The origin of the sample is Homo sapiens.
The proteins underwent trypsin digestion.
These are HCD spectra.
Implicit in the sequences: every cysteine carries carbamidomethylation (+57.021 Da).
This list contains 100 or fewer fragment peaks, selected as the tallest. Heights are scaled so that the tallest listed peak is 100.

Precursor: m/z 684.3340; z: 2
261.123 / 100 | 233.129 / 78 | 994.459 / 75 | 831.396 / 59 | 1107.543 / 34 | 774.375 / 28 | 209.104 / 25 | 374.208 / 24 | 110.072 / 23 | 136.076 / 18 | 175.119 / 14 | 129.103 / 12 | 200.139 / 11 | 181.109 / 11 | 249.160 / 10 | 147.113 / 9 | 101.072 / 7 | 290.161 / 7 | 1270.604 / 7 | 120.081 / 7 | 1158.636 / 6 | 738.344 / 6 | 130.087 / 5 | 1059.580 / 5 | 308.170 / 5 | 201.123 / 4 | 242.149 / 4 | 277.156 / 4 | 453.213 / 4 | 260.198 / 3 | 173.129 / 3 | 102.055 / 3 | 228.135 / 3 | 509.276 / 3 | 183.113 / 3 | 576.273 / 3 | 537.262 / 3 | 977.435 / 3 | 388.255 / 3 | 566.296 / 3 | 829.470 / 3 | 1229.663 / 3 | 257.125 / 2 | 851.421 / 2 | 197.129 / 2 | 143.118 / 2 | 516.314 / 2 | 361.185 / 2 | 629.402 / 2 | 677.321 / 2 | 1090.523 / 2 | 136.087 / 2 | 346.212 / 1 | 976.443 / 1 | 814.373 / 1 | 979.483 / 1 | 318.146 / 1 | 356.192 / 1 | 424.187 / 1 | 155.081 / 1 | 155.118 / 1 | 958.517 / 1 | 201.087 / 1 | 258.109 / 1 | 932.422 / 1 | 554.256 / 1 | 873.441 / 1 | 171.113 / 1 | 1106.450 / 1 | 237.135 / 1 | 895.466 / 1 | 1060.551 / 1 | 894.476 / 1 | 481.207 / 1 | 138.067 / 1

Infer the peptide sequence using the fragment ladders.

The neutral mass calculated from the precursor m/z 684.3340 and charge 2+ is 1366.653 Da.

y series (read from the C-terminus; start 19.018, water plus a proton):
y1 175.119: +156.101 = R
y ion 361.185: +186.066 = tentatively W, or A + D, or E + G, order unknown
y ion 576.273: +215.088 = tentatively N + T, or Q + S, order unknown
y ion 677.321: +101.048 = T
y ion 774.375: +97.054 = P
y ion 831.396: +57.021 = G
y ion 994.459: +163.063 = Y
y ion 1107.543: +113.084 = L/I
y ion 1270.604: +163.061 = Y
From the last y ion to the intact peptide (MH+): 97.06 = P

b ladder, starting at 1.007 for a proton, read from the N-terminus:
b2 261.123: +260.116 = tentatively L/I + M(+15.99), or P + Y, order unknown
b3 374.208: +113.085 = L/I

The steps fix PYLYGPT<gap 215.088><gap 186.066>R, where a mass stands for residues that they leave open. L is written for L/I.

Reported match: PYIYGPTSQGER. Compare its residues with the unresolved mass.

215.088 = SQ (calculated 215.091)
186.066 = GE (calculated 186.064)
The whole peptide comes to 1366.652 Da, against 1366.653 measured.

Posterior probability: 99%
Peaks accounted for:
b2	261.123
a2	233.129
y9	994.459
y8	831.396
y10	1107.543
y7	774.375
b3	374.208
immonium Y	136.076
y1	175.119
YI-CO internal	249.160
immonium Q	101.072
y11	1270.604
YI internal	277.156
immonium E	102.055
y5	576.273
y9-NH3	977.435
y3	361.185
y6	677.321
y10-NH3	1090.523
a3	346.212
y9-H2O	976.443
y8-NH3	814.373
YGP internal	318.146
GP internal	155.081